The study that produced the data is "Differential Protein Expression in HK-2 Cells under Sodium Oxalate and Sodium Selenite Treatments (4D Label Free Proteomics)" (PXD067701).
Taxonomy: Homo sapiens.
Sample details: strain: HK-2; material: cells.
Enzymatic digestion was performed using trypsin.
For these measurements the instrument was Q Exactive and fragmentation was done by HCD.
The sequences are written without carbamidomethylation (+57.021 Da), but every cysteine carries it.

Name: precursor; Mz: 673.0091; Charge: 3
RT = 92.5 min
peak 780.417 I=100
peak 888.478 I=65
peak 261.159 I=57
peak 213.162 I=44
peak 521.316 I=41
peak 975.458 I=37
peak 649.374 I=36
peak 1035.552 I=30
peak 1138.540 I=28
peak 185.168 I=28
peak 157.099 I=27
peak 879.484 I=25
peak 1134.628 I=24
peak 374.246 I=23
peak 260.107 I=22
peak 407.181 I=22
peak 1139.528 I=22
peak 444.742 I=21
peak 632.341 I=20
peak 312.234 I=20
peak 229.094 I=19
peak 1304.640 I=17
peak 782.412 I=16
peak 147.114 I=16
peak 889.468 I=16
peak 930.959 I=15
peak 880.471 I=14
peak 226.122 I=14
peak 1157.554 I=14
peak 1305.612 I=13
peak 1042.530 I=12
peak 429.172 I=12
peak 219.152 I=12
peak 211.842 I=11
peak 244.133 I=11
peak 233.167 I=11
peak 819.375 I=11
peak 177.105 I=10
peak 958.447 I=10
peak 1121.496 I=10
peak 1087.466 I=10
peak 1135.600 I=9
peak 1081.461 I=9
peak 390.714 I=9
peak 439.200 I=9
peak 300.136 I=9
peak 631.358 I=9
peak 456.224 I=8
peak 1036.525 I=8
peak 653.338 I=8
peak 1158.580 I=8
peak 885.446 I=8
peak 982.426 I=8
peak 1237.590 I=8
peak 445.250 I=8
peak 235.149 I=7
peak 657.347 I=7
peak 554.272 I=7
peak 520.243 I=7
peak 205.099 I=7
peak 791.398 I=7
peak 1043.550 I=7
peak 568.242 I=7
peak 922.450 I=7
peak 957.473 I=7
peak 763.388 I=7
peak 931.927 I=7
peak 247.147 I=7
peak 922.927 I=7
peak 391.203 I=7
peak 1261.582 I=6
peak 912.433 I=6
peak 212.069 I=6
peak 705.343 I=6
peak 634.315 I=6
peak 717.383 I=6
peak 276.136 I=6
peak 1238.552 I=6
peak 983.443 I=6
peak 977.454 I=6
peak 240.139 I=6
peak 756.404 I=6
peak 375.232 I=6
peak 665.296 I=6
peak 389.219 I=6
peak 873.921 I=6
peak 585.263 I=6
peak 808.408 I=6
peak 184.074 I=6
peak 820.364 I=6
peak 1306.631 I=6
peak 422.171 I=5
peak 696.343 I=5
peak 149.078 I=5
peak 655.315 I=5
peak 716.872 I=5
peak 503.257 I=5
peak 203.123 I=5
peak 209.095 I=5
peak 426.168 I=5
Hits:
  GVNNAEKFDYVMQFLNK - 99%
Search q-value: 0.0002 | Protein: Glutaminase kidney isoform, mitochondrial (GLS, O94925) | Species: Homo sapiens | Precursor neutral mass: 2016.005 Da
Assigned peaks: 780.417 = y(6), 261.159 = y(2), 521.316 = y(4), 975.458 = b(9), 649.374 = y(5), 1138.540 = b(10), 157.099 = b(2), 879.484 = y(7), 374.246 = y(3), 407.181 = MQF internal, 632.341 = y(5)-NH3, 1304.640 = y(10), 147.114 = y(1), 930.959 = y(15)++, 1157.554 = y(9), 1042.530 = y(8), 244.133 = y(2)-NH3, 958.447 = b(9)-NH3, 1121.496 = b(10)-NH3, 390.714 = y(6)++, 439.200 = b(5)-NH3, 456.224 = b(5), 1237.590 = b(11), 520.243 = EKFD internal, 568.242 = b(6)-NH3, 922.450 = y(15)-NH3++, 763.388 = y(6)-NH3, 391.203 = KFD internal, 389.219 = QFL internal, 873.921 = y(14)++, 585.263 = b(6), 808.408 = y(13)-NH3++, 696.343 = b(7)-NH3, 716.872 = y(11)++, 426.168 = FDY internal